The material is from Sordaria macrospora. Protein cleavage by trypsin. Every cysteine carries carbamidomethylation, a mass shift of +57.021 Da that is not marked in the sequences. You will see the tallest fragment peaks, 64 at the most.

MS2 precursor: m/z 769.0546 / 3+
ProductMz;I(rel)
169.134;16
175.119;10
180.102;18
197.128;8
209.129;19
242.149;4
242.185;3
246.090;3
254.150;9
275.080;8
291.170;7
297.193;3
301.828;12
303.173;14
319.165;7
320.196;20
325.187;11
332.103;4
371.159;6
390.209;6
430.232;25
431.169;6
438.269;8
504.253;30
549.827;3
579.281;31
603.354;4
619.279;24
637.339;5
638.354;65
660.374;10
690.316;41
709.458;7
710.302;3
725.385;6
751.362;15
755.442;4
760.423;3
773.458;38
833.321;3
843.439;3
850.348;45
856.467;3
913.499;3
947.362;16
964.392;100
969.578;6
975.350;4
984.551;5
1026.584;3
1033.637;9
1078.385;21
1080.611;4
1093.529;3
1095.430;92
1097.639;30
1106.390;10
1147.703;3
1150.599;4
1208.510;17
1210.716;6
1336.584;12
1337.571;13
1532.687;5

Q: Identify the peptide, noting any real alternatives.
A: LKM(ox)TLGLPVGAIMNCADNSGAR, secure

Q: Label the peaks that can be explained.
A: y9 964.392, y10 1095.430, y8 850.348, y7 690.316, b7 773.458, b11 1097.639, y5 504.253, y6 619.279, y11 1208.510, int(PV-CO) 169.134, y9-NH3 947.362, y3 303.173, y13 1336.584, int(PVGA) 325.187, b6 660.374, y1 175.119, int(PVG) 254.150, b11-CH4SO 1033.637, int(PV) 197.128, int(NC) 275.080, int(PVGAI) 438.269, b7-CH4SO 709.458, b9 969.578, y4 390.209, b12 1210.716, y15 1532.687, b5 603.354, b11-NH3 1080.611, b7-H2O 755.442, int(GAI) 242.149, int(MN) 246.090, b10 1026.584, b2 242.185, y8-NH3 833.321

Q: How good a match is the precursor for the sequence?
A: The theoretical m/z is 769.0536, which gives an error of +1.4 ppm.